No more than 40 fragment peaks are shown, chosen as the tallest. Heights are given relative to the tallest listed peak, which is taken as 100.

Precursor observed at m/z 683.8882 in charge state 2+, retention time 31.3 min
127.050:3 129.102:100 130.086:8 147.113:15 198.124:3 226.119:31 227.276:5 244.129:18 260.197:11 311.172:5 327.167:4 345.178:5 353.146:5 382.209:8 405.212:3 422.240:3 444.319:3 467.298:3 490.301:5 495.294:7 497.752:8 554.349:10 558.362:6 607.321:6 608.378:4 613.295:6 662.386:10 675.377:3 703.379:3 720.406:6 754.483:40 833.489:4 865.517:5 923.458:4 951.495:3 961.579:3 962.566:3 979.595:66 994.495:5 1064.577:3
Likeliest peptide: [+43.0058]-TDKPQPVNALLK
Confidence: strong
Elemental formula: C60H103N17O19 | Calculated monoisotopic mass: 1365.7616 Da | Bonds covered: 8 of 11 | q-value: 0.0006
Fragment annotation: 129.102 [y1-H2O]; 130.086 [y1-NH3]; 147.113 [y1]; 198.124 [int PQ-CO]; 226.119 [int PQ]; 244.129 [int DK]; 260.197 [y2]; 311.172 [int PVN]; 382.209 [int PVNA]; 405.212 [b7++]; 422.240 [int PQPV]; 444.319 [y4]; 490.301 [y9++]; 495.294 [int PVNAL]; 497.752 [b9++]; 554.349 [y10++]; 558.362 [y5]; 607.321 [int PQPVNA]; 608.378 [int PVNALL]; 613.295 [b5]; 675.377 [parent-NH3++]; 754.483 [y7]; 865.517 [y8-NH3]; 923.458 [b8]; 962.566 [y9-NH3]; 979.595 [y9]; 994.495 [b9]

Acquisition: Proteins were subjected to digestion with trypsin. How were the ions fragmented? By HCD.